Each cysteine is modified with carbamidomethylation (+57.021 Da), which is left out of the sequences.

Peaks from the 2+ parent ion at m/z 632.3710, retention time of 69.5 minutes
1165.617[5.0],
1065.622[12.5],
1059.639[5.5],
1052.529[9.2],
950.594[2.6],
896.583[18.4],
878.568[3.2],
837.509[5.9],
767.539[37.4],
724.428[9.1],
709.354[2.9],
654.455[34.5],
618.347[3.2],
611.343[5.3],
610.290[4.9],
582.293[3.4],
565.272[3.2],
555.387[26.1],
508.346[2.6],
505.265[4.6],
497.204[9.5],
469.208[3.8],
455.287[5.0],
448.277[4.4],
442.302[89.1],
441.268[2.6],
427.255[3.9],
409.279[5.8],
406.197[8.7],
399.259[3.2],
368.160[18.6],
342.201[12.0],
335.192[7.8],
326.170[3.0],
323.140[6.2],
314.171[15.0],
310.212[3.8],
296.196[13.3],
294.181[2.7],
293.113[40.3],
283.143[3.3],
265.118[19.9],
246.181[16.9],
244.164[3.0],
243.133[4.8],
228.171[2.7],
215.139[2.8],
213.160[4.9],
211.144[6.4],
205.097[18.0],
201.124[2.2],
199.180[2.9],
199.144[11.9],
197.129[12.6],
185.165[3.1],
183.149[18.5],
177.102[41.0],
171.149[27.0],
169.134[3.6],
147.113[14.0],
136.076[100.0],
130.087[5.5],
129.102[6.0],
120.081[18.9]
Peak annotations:
  147.11 y1 +K
  246.18 y2 +V
  442.30 y4 +PV
  555.39 y5 +I
  654.46 y6 +V
  767.54 y7 +L
  896.58 y8 +E
  1059.64 y9 +Y
  205.10 b2 +GF
  368.16 b3 +Y
  497.20 b4 +E
  610.29 b5 +L
  709.35 b6 +V
  129.10 y1-H2O
  130.09 y1-NH3
  228.17 y2-H2O
  878.57 y8-H2O
  177.10 a2
  469.21 a4
  582.29 a5
  169.13 PV-CO internal
  171.15 VV-CO internal
  183.15 IP-CO internal
  185.17 LV-CO internal
  197.13 PV internal
  199.14 VV internal
  211.14 IP internal
  213.16 LV internal
  215.14 EL-CO internal
  243.13 EL internal
  265.12 YE-CO internal
  293.11 YE internal
  296.20 PVV internal
  310.21 VIP internal
  342.20 ELV internal
  406.20 YEL internal
  409.28 VIPV internal
  455.29 ELVI internal
  505.27 YELV internal
  120.08 immonium F
  136.08 immonium Y
Rank 1: GFYELVIPVVK
Posterior probability: 99%
Next best: none found
Molecular formula: C63H98N12O15
Calculated monoisotopic mass: 1262.7275 Da
Precursor error: -0.0 ppm
Intensity explained: 85%
Bonds covered: 8 of 10
Protein match: Obscurin (PSYICH_LOCUS8494, A0A9P0GFX6)
Location: 1115-1125
Protein's organism: Psylliodes chrysocephalus

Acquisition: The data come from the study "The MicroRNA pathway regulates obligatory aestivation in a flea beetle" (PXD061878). The sample material stems from Psylliodes chrysocephalus. Sample details: material: whole body, adult females (pool of 4). Digest: trypsin. The measurements used Q Exactive as the mass spectrometer and HCD for fragmentation.